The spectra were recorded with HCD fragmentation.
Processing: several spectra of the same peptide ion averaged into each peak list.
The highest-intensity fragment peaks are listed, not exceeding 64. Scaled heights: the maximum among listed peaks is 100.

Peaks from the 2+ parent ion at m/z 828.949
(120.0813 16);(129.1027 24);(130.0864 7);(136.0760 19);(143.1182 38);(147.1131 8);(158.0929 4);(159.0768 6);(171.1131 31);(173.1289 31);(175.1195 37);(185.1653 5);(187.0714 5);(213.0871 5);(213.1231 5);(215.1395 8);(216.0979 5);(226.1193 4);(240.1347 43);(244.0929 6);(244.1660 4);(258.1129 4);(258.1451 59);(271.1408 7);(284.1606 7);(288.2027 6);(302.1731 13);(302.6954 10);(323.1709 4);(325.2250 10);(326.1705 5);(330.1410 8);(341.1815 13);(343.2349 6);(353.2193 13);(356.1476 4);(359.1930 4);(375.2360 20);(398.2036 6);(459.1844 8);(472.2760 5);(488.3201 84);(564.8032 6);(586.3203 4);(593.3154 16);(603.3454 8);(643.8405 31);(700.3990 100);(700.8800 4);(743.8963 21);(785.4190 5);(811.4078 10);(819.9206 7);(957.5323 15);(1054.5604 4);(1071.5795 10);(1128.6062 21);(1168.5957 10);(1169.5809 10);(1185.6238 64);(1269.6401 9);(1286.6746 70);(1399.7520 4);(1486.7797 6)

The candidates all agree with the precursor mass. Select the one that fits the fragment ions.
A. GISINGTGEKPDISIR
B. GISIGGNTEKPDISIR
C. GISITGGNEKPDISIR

(C)

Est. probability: 0.99
Ion assignments: 175.1195 y1; 288.2027 y2; 375.2360 y3; 488.3201 y4; 603.3454 y5; 700.3990 y6; 1071.5795 y9; 1128.6062 y10; 564.8032 y10(2+); 1185.6238 y11; 593.3154 y11(2+); 1286.6746 y12; 643.8405 y12(2+); 1399.7520 y13; 1486.7797 y14; 743.8963 y14(2+); 171.1131 b2; 258.1451 b3; 472.2760 b5; 586.3203 b7; 1054.5604 b11; 1169.5809 b12; 158.0929 y1-17; 1168.5957 y11-17; 1269.6401 y12-17; 240.1347 b3-18; 353.2193 b4-18; 143.1182 a2; 159.0768 internal TG; 213.0871 internal PD; 215.1395 internal IT; 216.0979 internal TGG; 244.0929 internal NE; 284.1606 internal SIT-18; 302.1731 internal SIT; 326.1705 internal PDI; 330.1410 internal TGGN; 341.1815 internal KPD; 359.1930 internal SITG